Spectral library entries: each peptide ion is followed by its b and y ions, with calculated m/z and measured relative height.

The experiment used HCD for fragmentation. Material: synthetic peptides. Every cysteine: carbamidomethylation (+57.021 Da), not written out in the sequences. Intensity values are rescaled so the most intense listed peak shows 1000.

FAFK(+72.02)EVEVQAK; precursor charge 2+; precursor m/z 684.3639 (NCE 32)
peak(147.11, 341) y1
peak(218.15, 311) y2
peak(219.11, 724) b2
peak(346.21, 307) y3
peak(366.18, 97) b3
peak(445.28, 435) y4
peak(501.78, 149) y8++
peak(566.30, 148) b4
peak(574.32, 281) y5
peak(575.31, 247) y9++
peak(673.39, 489) y6
peak(695.34, 40) b5
peak(794.41, 46) b6
peak(802.43, 1000) y7
peak(1002.55, 551) y8
peak(1022.52, 9) b8
peak(1149.61, 389) y9
peak(1220.65, 38) y10

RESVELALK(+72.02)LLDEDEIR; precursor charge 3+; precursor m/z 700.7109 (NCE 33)
peak(175.12, 730) y1
peak(288.20, 249) y2
peak(393.21, 86) b7++
peak(417.25, 233) y3
peak(532.27, 165) y4
peak(549.81, 72) b9++
peak(601.29, 291) b5
peak(661.32, 420) y5
peak(714.38, 335) b6
peak(776.34, 1000) y6
peak(785.42, 609) b7
peak(889.43, 921) y7
peak(898.50, 638) b8
peak(972.51, 199) y16++
peak(1002.51, 989) y8
peak(1098.62, 569) b9
peak(1202.63, 251) y9
peak(1211.70, 113) b10
peak(1315.71, 79) y10

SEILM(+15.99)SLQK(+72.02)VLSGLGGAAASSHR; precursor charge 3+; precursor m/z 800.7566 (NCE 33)
peak(175.12, 266) y1
peak(217.08, 604) b2
peak(312.18, 33) y2
peak(330.17, 396) b3
peak(350.18, 26) y7++
peak(399.21, 43) y3
peak(407.20, 123) y9++
peak(443.25, 100) b4
peak(463.74, 35) y10++
peak(486.24, 188) y4
peak(535.77, 73) y12++
peak(557.28, 161) y5
peak(559.79, 144) b9++
peak(592.31, 36) y13++
peak(609.33, 62) b10++
peak(628.32, 229) y6
peak(699.35, 88) y7
peak(741.90, 59) y15++
peak(756.37, 299) y8
peak(805.93, 43) y16++
peak(813.40, 1000) y9
peak(862.48, 44) y17++
peak(905.99, 81) y18++
peak(918.46, 53) b8
peak(926.48, 146) y10
peak(979.51, 100) y19++
peak(983.50, 472) y11
peak(1036.05, 59) y20++
peak(1070.53, 543) y12
peak(1118.58, 164) b9
peak(1183.62, 436) y13
peak(1217.64, 67) b10
peak(1282.69, 187) y14
peak(1482.80, 69) y15

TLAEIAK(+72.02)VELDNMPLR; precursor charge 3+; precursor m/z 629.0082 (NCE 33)
peak(175.12, 325) y1
peak(193.13, 42) y3++
peak(215.14, 557) b2
peak(286.18, 193) b3
peak(288.20, 88) y2
peak(385.26, 795) y3
peak(400.23, 85) b7++
peak(415.22, 322) b4
peak(449.77, 12) b8++
peak(514.29, 65) b9++
peak(516.30, 300) y4
peak(528.30, 204) b5
peak(599.34, 241) b6
peak(630.34, 821) y5
peak(643.84, 10) y10++
peak(745.37, 938) y6
peak(799.46, 163) b7
peak(858.45, 836) y7
peak(898.52, 62) b8
peak(987.49, 1000) y8
peak(1027.57, 61) b9
peak(1086.56, 590) y9
peak(1286.68, 114) y10
peak(1357.71, 100) y11
peak(1470.80, 10) y12

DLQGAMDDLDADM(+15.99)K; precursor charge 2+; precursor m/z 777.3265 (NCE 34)
peak(147.11, 1000) y1
peak(229.12, 560) b2
peak(294.15, 541) y2
peak(357.18, 180) b3
peak(409.18, 250) y3
peak(414.20, 163) b4
peak(480.21, 196) y4
peak(708.32, 243) y6
peak(938.38, 162) y8
peak(1197.48, 175) y11

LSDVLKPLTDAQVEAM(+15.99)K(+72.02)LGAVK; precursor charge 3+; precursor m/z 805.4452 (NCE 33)
peak(147.11, 466) y1
peak(201.12, 1000) b2
peak(244.17, 79) y5++
peak(246.18, 83) y2
peak(316.15, 227) b3
peak(317.22, 98) y3
peak(374.24, 173) y4
peak(415.22, 198) b4
peak(487.32, 212) y5
peak(528.30, 123) b5
peak(687.44, 126) y6
peak(831.44, 138) y15++
peak(834.48, 148) y7
peak(905.51, 243) y8
peak(1034.56, 417) y9
peak(1133.62, 250) y10
peak(1153.65, 127) b11

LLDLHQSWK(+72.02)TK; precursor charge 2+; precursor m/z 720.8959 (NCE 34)
peak(147.11, 563) y1
peak(227.18, 325) b2
peak(248.16, 356) y2
peak(342.20, 679) b3
peak(448.28, 217) y3
peak(493.76, 380) y7++
peak(550.30, 237) y8++
peak(592.35, 180) b5
peak(607.81, 163) y9++
peak(664.35, 162) y10++
peak(720.40, 143) b6
peak(721.39, 1000) y5
peak(807.44, 139) b7
peak(849.45, 645) y6
peak(986.51, 654) y7
peak(993.52, 148) b8
peak(1099.59, 157) y8
peak(1193.63, 112) b9
peak(1214.62, 436) y9

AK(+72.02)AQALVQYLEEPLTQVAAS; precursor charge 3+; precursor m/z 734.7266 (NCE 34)
peak(106.05, 70) y1
peak(177.09, 319) y2
peak(272.16, 485) b2
peak(328.19, 75) b6++
peak(343.20, 278) b3
peak(347.19, 61) y4
peak(377.73, 320) b7++
peak(441.76, 82) b8++
peak(471.26, 202) b4
peak(523.29, 181) b9++
peak(542.29, 530) b5
peak(655.38, 1000) b6
peak(754.45, 367) b7
peak(757.40, 84) b13++
peak(882.50, 482) b8
peak(1013.55, 79) b18++
peak(1045.57, 330) b9
peak(1158.65, 85) b10
peak(1416.74, 94) b12

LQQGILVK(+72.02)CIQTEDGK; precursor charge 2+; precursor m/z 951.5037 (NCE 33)
peak(147.11, 199) y1
peak(204.13, 412) y2
peak(242.15, 1000) b2
peak(319.16, 235) y3
peak(370.21, 241) b3
peak(427.23, 331) b4
peak(448.20, 233) y4
peak(540.31, 191) b5
peak(549.25, 760) y5
peak(653.40, 92) b6
peak(677.31, 503) y6
peak(752.47, 83) b7
peak(790.39, 329) y7

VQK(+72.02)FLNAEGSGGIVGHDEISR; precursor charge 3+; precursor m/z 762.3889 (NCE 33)
peak(175.12, 1000) y1
peak(228.13, 339) b2
peak(262.15, 342) y2
peak(428.25, 393) b3
peak(456.73, 110) y8++
peak(504.28, 149) y4
peak(570.29, 69) y11++
peak(575.32, 83) b4
peak(602.30, 101) b11++
peak(619.30, 214) y5
peak(642.32, 109) y13++
peak(706.84, 134) y14++
peak(742.36, 109) y15++
peak(756.36, 183) y6
peak(799.38, 213) y16++
peak(802.45, 89) b6
peak(813.38, 589) y7
peak(855.92, 219) y17++
peak(912.45, 498) y8
peak(929.46, 189) y18++
peak(1029.52, 172) y19++
peak(1082.56, 115) y10
peak(1139.58, 173) y11
peak(1226.61, 121) y12
peak(1283.63, 311) y13
peak(1412.68, 138) y14
peak(1597.76, 74) y16

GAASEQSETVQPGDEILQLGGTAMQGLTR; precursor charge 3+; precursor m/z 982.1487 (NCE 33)
peak(175.12, 108) y1
peak(276.17, 61) y2
peak(389.25, 20) y3
peak(416.18, 39) b5
peak(446.27, 101) y4
peak(544.24, 49) b6
peak(574.33, 88) y5
peak(705.37, 197) y6
peak(760.31, 41) b8
peak(776.41, 134) y7
peak(861.36, 42) b9
peak(877.46, 88) y8
peak(928.98, 39) y18++
peak(934.48, 264) y9
peak(960.43, 76) b10
peak(991.50, 1000) y10
peak(1088.49, 158) b11
peak(1104.58, 359) y11
peak(1232.64, 212) y12
peak(1345.73, 156) y13
peak(1458.81, 23) y14
peak(1486.63, 48) b15

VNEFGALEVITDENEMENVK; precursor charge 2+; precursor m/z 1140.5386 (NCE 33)
peak(147.11, 145) y1
peak(214.12, 513) b2
peak(246.18, 92) y2
peak(343.16, 581) b3
peak(360.22, 383) y3
peak(489.27, 434) y4
peak(618.29, 133) b6
peak(620.31, 397) y5
peak(749.35, 210) y6
peak(860.41, 199) b8
peak(863.39, 380) y7
peak(992.44, 450) y8
peak(1107.46, 388) y9
peak(1208.51, 974) y10
peak(1321.59, 1000) y11
peak(1420.66, 610) y12
peak(1531.73, 210) b14
peak(1549.71, 590) y13
peak(1662.79, 353) y14
peak(1790.85, 247) y16

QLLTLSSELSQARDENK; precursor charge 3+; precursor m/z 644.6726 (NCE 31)
peak(147.11, 382) y1
peak(242.15, 306) b2
peak(253.12, 13) y4++
peak(261.16, 350) y2
peak(331.17, 15) y5++
peak(355.23, 180) b3
peak(366.69, 11) y6++
peak(390.20, 80) y3
peak(430.71, 51) y7++
peak(456.28, 32) b4
peak(474.23, 99) y8++
peak(505.23, 90) y4
peak(530.77, 216) y9++
peak(569.37, 3) b5
peak(595.29, 116) y10++
peak(638.81, 257) y11++
peak(656.40, 12) b6
peak(661.33, 84) y5
peak(682.33, 1000) y12++
peak(732.36, 105) y6
peak(738.87, 744) y13++
peak(789.39, 703) y14++
peak(836.43, 44) b15++
peak(845.93, 535) y15++
peak(860.42, 130) y7
peak(893.45, 42) b16++
peak(902.48, 23) y16++
peak(947.45, 298) y8
peak(1060.54, 453) y9
peak(1189.58, 55) y10
peak(1276.61, 29) y11
peak(1363.64, 116) y12
peak(1476.73, 10) y13